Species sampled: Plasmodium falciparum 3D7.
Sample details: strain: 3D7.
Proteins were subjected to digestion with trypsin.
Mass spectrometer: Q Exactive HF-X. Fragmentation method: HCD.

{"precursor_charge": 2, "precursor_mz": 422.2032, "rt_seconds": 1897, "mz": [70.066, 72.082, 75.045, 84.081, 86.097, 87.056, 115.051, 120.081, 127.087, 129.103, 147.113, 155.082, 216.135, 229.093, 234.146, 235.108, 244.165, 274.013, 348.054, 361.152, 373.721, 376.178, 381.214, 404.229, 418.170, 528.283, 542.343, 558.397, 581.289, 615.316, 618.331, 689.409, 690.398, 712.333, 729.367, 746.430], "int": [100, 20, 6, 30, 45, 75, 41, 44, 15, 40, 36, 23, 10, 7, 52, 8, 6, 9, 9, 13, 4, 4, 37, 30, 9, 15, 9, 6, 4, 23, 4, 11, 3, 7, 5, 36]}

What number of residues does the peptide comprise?
8 residues long.

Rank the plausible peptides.
GGNSFFSK
Confidence: firm

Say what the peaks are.
84.081 imm K-NH3
87.056 a2
115.051 b2
120.081 imm F
129.103 y1-H2O
147.113 y1
216.135 y2-H2O
229.093 b3
234.146 y2
235.108 int. SF
381.214 y3
528.283 y4
615.316 y5
712.333 y6-NH3

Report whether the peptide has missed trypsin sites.
Count: 0.

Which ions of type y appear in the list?
y1, y2, y3, y4 and y5.

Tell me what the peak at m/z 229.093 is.
That's b3 at m/z 229.093, in other words the first 3 residues (GGN), charge 1+.

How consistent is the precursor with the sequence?
Against the calculated m/z of 422.2034, the error is -0.5 ppm.